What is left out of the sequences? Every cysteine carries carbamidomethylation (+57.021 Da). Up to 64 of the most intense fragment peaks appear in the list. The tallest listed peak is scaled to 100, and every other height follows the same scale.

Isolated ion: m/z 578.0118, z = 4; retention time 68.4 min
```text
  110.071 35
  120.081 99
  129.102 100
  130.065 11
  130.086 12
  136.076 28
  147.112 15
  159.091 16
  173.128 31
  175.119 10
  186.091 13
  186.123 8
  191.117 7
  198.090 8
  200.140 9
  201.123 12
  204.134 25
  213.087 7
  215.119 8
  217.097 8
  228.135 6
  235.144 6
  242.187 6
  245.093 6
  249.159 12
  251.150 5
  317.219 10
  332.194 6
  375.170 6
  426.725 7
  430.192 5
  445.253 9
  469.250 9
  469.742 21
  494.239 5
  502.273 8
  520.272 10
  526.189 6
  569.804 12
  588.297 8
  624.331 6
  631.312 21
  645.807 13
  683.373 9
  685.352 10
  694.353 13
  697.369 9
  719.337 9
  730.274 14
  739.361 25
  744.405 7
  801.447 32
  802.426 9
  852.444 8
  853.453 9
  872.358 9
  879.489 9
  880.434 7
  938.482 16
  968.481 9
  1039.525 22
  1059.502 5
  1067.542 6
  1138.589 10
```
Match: SGEHDFGAAFDGDGDRNMILGK (90%)
Mods: none | Precursor error: +0.1 ppm | Intensity explained: 41% | Bond coverage: 9 of 21 | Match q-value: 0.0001 | From protein: Phosphoglucomutase-1 (PGM1, P36871) | Position in protein: 278-299 | Organism: Homo sapiens
Assigned peaks: 110.071 (Imm-H) | 120.081 (Imm-F) | 129.102 (y1-H2O) | 130.086 (y1-NH3) | 147.112 (y1) | 186.123 (y2-H2O) | 204.134 (y2) | 317.219 (y3) | 502.273 (y9²⁺) | 526.189 (b5) | 588.297 (y11²⁺) | 645.807 (y12²⁺) | 719.337 (y13²⁺) | 730.274 (b7) | 872.358 (b9)
Looks chimeric with: IKPDGSSLM(+15.99)NIVTHGIGENGVR (4+), giving 175.119 (y1) | 242.187 (b2) | 445.253 (y4) | 631.312 (y6) | 685.352 (b7) | 744.405 (y7) | 938.482 (y9) | 1039.525 (y10) | 1138.589 (y11)

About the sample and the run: Sample source (organism): Homo sapiens. Experimental condition: material: urine; method: Orbitrap Exploris 480, FAIMS 3 compensation voltages, 180 min gradient. Protein digestion was performed with trypsin. Fragmentation type: HCD.